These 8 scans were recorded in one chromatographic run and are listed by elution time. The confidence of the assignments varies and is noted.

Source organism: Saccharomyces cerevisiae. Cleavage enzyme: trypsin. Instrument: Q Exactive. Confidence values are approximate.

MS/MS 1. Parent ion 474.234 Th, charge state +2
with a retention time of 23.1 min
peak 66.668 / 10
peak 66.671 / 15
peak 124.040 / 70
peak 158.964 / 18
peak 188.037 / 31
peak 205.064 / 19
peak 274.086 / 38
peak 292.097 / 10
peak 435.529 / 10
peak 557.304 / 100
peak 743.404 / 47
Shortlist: {"GM(ox)SVPQGQK": "probable"}
Calculated monoisotopic mass: 946.4542 Da; Explained intensity: 58%; Protein: Actin-related protein 2/3 complex subunit 5 (ARC15, P40518); Organism: Saccharomyces cerevisiae; Neutral mass: 946.453 Da; Order not shown by the fragments: G1-M2, P5-K9
Labelled peaks:
y5	557.304
y7	743.404
b2	205.064
b3	292.097
b3-H2O	274.086

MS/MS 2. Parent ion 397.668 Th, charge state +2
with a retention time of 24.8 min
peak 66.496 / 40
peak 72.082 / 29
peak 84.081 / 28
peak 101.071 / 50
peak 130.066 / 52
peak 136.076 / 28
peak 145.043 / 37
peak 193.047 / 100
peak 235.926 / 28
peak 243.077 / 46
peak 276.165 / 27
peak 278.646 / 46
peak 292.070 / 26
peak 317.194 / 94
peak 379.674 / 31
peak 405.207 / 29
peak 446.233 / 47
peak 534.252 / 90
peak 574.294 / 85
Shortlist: {"AC(mmts)QEAAR": "probable"}
Calculated monoisotopic mass: 793.3211 Da; Explained intensity: 46%; Protein: Mitochondrial intermembrane space cysteine motif-containing protein MIX17 (MIX17, Q03667); Organism: Saccharomyces cerevisiae; Neutral mass: 793.321 Da; Order not shown by the fragments: A1-C2, A5-R7
Labelled peaks:
y3	317.194
y4	446.233
y5	574.294
y5-H2O^2	278.646
a2	193.047
imm Q	101.071

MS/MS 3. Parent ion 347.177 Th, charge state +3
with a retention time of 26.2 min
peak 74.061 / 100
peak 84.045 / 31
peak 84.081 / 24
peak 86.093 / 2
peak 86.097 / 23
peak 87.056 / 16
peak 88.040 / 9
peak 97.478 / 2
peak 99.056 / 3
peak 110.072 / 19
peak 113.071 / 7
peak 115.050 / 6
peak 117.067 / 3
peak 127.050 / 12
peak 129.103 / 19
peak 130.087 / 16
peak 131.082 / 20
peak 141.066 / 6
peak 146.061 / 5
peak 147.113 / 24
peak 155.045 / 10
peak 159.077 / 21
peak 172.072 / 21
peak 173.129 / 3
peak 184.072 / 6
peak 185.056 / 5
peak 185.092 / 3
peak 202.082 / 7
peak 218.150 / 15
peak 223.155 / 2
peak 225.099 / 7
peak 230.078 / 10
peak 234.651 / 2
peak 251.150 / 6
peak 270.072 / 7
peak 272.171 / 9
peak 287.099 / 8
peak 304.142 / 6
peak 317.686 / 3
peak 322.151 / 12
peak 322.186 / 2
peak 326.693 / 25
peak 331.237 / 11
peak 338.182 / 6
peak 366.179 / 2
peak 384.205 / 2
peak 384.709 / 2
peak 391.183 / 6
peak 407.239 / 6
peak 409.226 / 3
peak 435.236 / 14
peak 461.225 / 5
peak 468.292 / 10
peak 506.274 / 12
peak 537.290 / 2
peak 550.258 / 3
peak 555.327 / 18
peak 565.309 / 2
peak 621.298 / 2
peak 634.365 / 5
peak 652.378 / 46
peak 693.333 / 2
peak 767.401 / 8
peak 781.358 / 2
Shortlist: {"TGNDPSHIAK": "secure"}
Calculated monoisotopic mass: 1038.5094 Da; Explained intensity: 80%; Protein: Glucose-6-phosphate isomerase (PGI1, P12709); Organism: Saccharomyces cerevisiae; Neutral mass: 1038.509 Da; Order not shown by the fragments: T1-G2
Labelled peaks:
y1	147.113
y1^2	74.061
y2	218.150
y3	331.237
y4	468.292
y4^2	234.651
y5	555.327
y6	652.378
y6^2	326.693
y7	767.401
y7^2	384.205
b2	159.077
y1-H2O	129.103
y1-NH3	130.087
y6-H2O	634.365
y6-H2O^2	317.686
y9-NH3^2	461.225
b2-H2O	141.066
a2	131.082
int. GN	172.072
int. PS	185.092
int. ND-CO	202.082
int. HI-CO	223.155
int. SH	225.099
int. ND	230.078
int. HI	251.150
int. GND	287.099
int. PSH-H2O	304.142
int. PSH	322.151
int. HIA	322.186
int. SHI	338.182
int. PSHI	435.236
int. PSHIA	506.274
imm K-NH3	84.081
imm L/I	86.097
imm N	87.056
imm D	88.040
imm H	110.072

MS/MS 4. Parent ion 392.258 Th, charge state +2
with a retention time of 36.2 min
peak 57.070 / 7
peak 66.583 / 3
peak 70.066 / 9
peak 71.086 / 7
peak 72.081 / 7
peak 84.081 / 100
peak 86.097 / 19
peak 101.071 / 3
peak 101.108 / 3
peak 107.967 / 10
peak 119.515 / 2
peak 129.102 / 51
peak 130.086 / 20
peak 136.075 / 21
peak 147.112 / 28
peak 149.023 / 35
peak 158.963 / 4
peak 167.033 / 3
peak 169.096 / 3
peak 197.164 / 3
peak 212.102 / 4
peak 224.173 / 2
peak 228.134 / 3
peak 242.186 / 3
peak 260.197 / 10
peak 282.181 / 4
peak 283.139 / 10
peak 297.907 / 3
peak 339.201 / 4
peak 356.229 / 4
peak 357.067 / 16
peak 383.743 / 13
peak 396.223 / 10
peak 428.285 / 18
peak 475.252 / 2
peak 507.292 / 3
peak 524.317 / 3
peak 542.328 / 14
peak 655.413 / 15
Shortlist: {"KLNPALK": "secure"}
Calculated monoisotopic mass: 782.5014 Da; Explained intensity: 72%; Protein: RNA polymerase II degradation factor 1 (DEF1, P35732); Organism: Saccharomyces cerevisiae; Neutral mass: 782.501 Da; Order not shown by the fragments: P4-A5
Labelled peaks:
y1	147.112
y2	260.197
y4	428.285
y5	542.328
y6	655.413
b2	242.186
b3	356.229
b5	524.317
y1-H2O	129.102
y1-NH3	130.086
b2-H2O	224.173
b3-NH3	339.201
b5-NH3	507.292
a1	101.108
precursor-NH3^2	383.743
int. PAL	282.181
int. NPA	283.139
int. LNPA	396.223
imm P	70.066
imm K-NH3	84.081
imm L/I	86.097

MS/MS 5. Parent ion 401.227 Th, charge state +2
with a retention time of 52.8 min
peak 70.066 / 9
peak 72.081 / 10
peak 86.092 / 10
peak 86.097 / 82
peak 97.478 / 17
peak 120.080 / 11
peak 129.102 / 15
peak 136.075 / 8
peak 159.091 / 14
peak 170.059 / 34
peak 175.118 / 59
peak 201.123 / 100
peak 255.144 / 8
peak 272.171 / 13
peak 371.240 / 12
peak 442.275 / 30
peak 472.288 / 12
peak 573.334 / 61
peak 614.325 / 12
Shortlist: {"DITTVPR": "secure"}
Calculated monoisotopic mass: 800.4392 Da; Explained intensity: 71%; Protein: Vacuolar protein sorting/targeting protein VPS10 (PEP1, P32319); Organism: Saccharomyces cerevisiae; Neutral mass: 800.439 Da; Order not shown by the fragments: D1-I2
Labelled peaks:
y1	175.118
y2	272.171
y3	371.240
y4	472.288
y5	573.334
y2-NH3	255.144
a2	201.123
imm P	70.066
imm V	72.081
imm L/I	86.097

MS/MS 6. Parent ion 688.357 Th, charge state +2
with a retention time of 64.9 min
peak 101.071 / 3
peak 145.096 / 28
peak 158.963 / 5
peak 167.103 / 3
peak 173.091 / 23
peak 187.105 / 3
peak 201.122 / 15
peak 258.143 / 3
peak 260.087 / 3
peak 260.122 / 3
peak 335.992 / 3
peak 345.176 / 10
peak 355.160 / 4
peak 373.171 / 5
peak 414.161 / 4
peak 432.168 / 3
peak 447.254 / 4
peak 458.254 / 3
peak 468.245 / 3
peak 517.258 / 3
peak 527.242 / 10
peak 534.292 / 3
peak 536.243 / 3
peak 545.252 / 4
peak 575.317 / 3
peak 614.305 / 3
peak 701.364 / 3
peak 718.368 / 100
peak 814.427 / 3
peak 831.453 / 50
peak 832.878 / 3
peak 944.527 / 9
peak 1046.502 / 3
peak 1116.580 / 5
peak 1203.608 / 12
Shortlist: {"ISGSLTPDSSVAGGK": "uncertain", "KLTDEINTAQDK": "outside chance"}
Neutral mass: 1374.699 Da
Labelled peaks for the leading candidate:
b2	201.122
b3	258.143
b4	345.176
b5	458.254
y2-NH3	187.105

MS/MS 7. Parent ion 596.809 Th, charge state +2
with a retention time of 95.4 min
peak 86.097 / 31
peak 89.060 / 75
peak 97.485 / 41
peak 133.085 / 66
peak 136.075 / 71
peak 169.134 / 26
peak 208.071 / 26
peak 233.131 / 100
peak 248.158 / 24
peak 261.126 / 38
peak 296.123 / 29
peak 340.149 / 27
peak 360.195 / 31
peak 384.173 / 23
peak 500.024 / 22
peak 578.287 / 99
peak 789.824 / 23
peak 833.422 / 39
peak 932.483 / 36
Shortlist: {"M(ox)LVLLEDDTK": "probable"}
Calculated monoisotopic mass: 1191.6057 Da; Explained intensity: 36%; Protein: Uncharacterized protein YML108W (YML108W, Q03759); Organism: Saccharomyces cerevisiae; Neutral mass: 1191.603 Da; Order not shown by the fragments: M1-L2, L4-D8, T9-K10
Labelled peaks:
y2	248.158
y7	833.422
y8	932.483
b2	261.126
b3	360.195
a2	233.131
imm L/I	86.097

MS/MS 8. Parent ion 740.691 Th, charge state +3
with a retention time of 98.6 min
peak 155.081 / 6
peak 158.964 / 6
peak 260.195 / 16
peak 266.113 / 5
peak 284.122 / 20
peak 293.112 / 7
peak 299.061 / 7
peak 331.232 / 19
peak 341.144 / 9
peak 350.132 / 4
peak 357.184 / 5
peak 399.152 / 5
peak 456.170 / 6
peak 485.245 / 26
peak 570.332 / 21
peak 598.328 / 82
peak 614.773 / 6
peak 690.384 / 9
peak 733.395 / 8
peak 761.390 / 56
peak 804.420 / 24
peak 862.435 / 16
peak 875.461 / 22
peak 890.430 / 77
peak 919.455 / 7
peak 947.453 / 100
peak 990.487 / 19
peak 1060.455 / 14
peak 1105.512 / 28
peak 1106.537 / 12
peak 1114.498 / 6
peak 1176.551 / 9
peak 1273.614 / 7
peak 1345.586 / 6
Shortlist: no confident match
Neutral mass: 2219.051 Da